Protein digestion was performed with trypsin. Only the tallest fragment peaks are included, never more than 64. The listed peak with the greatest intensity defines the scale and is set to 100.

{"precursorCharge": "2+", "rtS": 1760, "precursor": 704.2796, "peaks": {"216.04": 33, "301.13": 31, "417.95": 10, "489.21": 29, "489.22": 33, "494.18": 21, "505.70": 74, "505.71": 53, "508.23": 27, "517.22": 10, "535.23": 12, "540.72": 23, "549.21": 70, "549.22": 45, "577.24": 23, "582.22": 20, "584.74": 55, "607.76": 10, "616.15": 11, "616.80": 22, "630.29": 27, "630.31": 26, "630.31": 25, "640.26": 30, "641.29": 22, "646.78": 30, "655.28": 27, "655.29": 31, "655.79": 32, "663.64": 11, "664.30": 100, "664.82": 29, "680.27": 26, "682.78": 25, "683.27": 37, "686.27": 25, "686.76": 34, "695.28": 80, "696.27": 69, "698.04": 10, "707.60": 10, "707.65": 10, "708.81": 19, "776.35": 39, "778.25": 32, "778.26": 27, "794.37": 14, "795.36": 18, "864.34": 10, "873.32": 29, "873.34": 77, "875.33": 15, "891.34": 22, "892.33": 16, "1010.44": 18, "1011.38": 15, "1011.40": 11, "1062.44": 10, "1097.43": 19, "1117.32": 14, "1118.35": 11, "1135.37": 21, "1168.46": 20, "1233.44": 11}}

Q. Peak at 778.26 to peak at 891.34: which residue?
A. That is a gap of 113.08, so it matches leucine or isoleucine (L/I) (residue mass 113.08).

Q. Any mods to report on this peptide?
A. Yes, it carries cyclisation to pyroglutamate on the N-terminus, phosphorylation on Y6 and phosphorylation on Y8.

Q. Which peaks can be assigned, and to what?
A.
y3 +Y[+79.9663]VR	517.22
y4 +L	630.31
y5 +Y[+79.9663]	873.34
y6++ +H	505.70
y7 +S	1097.43
y7++	549.21
y8 +A	1168.46
y8++	584.74
b5	535.23
b6 +Y[+79.9663]	778.26
b7 +L	891.34
b9 +Y[+79.9663]V	1233.44
y9-NH3++	640.26
b8-NH3	1117.32
precursor-H3PO4++	655.29
precursor-H2O++	695.28
HY[+79.9663]L internal	494.18
precursor-H3PO4++ isotope	655.79

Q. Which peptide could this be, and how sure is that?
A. [-17.0265]-QQASHY[+79.9663]LY[+79.9663]VR, probability 0.99

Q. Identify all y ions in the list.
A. y3, y4, y5, y6, y7 and y8.

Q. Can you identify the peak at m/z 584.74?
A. The peak at m/z 584.74 comes from y8++, that is, the last 8 residues (ASHYLYVR), charge 2+.

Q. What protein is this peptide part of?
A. Ribosomal RNA-processing protein 7 homolog A (RRP7A, Q9Y3A4), residues 34 to 43.